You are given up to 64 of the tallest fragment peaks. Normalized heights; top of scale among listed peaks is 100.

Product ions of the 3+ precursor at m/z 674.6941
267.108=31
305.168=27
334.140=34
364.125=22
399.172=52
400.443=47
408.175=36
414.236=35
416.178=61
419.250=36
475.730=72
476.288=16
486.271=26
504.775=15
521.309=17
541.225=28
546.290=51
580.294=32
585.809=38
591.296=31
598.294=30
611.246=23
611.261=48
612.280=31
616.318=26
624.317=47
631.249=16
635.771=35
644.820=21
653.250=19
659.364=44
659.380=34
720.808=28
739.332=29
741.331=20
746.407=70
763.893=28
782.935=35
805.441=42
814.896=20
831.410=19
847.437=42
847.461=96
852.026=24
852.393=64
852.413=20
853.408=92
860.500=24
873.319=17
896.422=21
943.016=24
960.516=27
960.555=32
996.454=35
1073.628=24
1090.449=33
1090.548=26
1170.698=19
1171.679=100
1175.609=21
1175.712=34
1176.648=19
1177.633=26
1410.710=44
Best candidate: [Carbamidomethyl]-IAAEHC[Carbamidomethyl]IPLLTSLLEER
Confidence: low
Other candidates: IAAEH[Carbamidomethyl]C[Carbamidomethyl]IPLLTSLLEER, very low
Localization is not certain.
Neutral mass: 2021.060 Da
Ion assignments (top candidate):
267.108=31 = unknown
305.168=27 = unknown
334.140=34 = unknown
364.125=22 = unknown
399.172=52 = unknown
400.443=47 = unknown
408.175=36 = unknown
414.236=35 = unknown
416.178=61 = y3-NH3+
419.250=36 = unknown
475.730=72 = unknown
476.288=16 = unknown
486.271=26 = unknown
504.775=15 = unknown
521.309=17 = unknown
541.225=28 = unknown
546.290=51 = y4+
580.294=32 = unknown
585.809=38 = unknown
591.296=31 = unknown
598.294=30 = unknown
611.246=23 = unknown
611.261=48 = unknown
612.280=31 = unknown
616.318=26 = unknown
624.317=47 = unknown
631.249=16 = unknown
635.771=35 = unknown
644.820=21 = unknown
653.250=19 = unknown
659.364=44 = unknown
659.380=34 = y5+
720.808=28 = unknown
739.332=29 = b6+
741.331=20 = unknown
746.407=70 = y6+
763.893=28 = unknown
782.935=35 = unknown
805.441=42 = unknown
814.896=20 = unknown
831.410=19 = unknown
847.437=42 = unknown
847.461=96 = y7+
852.026=24 = unknown
852.393=64 = unknown
852.413=20 = b7+
853.408=92 = unknown
860.500=24 = unknown
873.319=17 = unknown
896.422=21 = unknown
943.016=24 = unknown
960.516=27 = unknown
960.555=32 = y8+
996.454=35 = unknown
1073.628=24 = y9+
1090.449=33 = unknown
1090.548=26 = unknown
1170.698=19 = y10+
1171.679=100 = unknown
1175.609=21 = b10+
1175.712=34 = unknown
1176.648=19 = unknown
1177.633=26 = unknown
1410.710=44 = unknown

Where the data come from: The biological material was derived from Homo sapiens. The sample: strain: FreeStyle 293-F; material: cells; treatment: vehicle (DMSO); time: 10 min. Proteins were subjected to digestion with trypsin.